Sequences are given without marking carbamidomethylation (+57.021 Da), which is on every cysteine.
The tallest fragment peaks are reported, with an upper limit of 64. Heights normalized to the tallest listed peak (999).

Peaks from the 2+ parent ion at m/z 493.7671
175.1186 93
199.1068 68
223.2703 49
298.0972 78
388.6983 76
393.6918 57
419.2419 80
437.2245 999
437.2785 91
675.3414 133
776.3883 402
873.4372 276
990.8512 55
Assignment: IPTEENKR
How sure: high
Mods: none; Elemental formula: C41H71N13O15; Precursor error: +0.4 ppm; Intensity explained: 83%; Bond coverage: 4 of 7; From protein: Probable 2,3-bisphosphoglycerate-independent phosphoglycerate mutase (apgM, O66820); Organism: Aquifex aeolicus; Measured neutral mass: 985.520 Da
Fragment matches:
y1	175.1186
int(PT)	199.1068
y6(2+)	388.6983
y7(2+)	437.2245
y5	675.3414
y6	776.3883
y7	873.4372

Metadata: Sample origin: Aquifex aeolicus. Experimental condition: strain: VF5; material: cells; medium: SME mineral medium with thiosulfate under H2/CO2; time: late exponential phase; extract: total protein extract (5% SDS), S-Trap digestion. Proteins were subjected to digestion with trypsin. Mass spectrometer Q Exactive, fragmentation HCD.